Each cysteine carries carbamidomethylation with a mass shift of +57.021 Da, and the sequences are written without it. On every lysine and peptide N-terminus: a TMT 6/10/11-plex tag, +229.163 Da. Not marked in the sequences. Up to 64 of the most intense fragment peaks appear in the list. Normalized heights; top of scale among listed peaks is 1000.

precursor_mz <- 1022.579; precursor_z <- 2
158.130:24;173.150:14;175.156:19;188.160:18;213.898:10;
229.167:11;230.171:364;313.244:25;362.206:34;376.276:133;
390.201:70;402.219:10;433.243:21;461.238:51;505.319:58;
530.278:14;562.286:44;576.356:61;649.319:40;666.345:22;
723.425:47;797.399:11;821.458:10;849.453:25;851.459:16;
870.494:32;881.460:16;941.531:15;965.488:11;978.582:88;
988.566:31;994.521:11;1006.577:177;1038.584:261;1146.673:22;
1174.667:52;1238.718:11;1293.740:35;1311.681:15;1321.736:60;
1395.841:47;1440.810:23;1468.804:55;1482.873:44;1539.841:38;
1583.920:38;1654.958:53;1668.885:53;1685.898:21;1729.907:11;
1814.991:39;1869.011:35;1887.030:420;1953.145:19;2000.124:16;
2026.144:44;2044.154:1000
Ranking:
* CATSKPAFFAEK, probability 99%
Mods: only the fixed ones; Matched intensity: 77%; Bond coverage: 11 of 11; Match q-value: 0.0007; Protein match: Annexin A1 (ANXA1, P04083); Stretches of unproven order: none
Interpreted peaks: prec at 2044.154, whole tag at 230.171, y7 at 1038.584, b5 at 1006.577, y1 at 376.276, a5 at 978.582, b1 at 390.201, y3 at 576.356, b8 at 1321.736, y2 at 505.319, b9 at 1468.804, y11 at 1654.958, b11 at 1668.885, b7 at 1174.667, b2 at 461.238, y4 at 723.425, y8 at 1395.841, b3 at 562.286, y9 at 1482.873, b4 at 649.319, y10 at 1583.920, b10 at 1539.841, a8 at 1293.740, a1 at 362.206, y5 at 870.494, b5-H2O at 988.566, a9 at 1440.810, a7 at 1146.673, a2 at 433.243, y6 at 941.531

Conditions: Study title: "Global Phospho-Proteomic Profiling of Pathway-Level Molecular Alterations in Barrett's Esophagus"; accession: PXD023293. This sample is of Homo sapiens origin. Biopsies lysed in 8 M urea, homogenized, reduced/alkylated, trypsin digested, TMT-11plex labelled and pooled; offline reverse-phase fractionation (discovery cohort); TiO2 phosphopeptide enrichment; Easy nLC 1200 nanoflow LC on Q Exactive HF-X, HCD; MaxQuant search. Sample details: material: esophageal biopsy; multiplexed: Barrett's esophagus, paired adjacent normal and non-Barrett's control biopsies. Proteins were digested with trypsin. The instrument in this experiment was Q Exactive HF-X. Where isotope peaks gave a fragment's charge, it was converted to its singly charged m/z.